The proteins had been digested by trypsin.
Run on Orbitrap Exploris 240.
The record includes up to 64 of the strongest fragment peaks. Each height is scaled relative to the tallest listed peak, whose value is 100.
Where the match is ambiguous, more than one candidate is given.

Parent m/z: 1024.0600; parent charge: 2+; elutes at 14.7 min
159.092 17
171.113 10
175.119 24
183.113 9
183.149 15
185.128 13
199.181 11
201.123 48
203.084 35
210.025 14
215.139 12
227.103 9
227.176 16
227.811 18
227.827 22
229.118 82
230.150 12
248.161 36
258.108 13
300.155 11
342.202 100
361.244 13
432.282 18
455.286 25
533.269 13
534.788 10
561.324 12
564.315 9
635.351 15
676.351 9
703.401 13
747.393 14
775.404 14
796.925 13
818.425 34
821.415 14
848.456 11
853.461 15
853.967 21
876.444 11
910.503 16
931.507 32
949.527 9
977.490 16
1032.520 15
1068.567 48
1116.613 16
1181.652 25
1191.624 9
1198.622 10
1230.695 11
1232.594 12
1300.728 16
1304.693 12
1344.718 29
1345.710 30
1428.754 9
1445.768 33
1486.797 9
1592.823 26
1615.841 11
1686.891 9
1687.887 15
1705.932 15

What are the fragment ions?
LA internal at 185.128, LI-CO internal at 199.181, a2 at 201.123, LT internal at 215.139, LI internal at 227.176, b2 at 229.118, y2-H2O at 230.150, y2 at 248.161, AAD internal at 258.108, b3 at 342.202, y3 at 361.244, y4 at 432.282, b4 at 455.286, y10^2+ at 534.788, y5 at 561.324, y6 at 676.351, b6 at 703.401, y7 at 747.393, y14^2+ at 796.925, y8 at 818.425, b7-H2O at 848.456, y15^2+ at 853.461, y15^2+ M+1 at 853.967, y9 at 931.507, y10 at 1068.567, b9 at 1116.613, y11 at 1181.652, b11 at 1300.728, y12 at 1344.718, y12 M+1 at 1345.710, y13 at 1445.768, b13 at 1486.797, y14 at 1592.823, b14 at 1615.841

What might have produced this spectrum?
1. DLILFTYLHLAADEALTK: 0.99

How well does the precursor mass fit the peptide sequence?
By calculation the m/z is 1024.0591, which means an error of +0.8 ppm.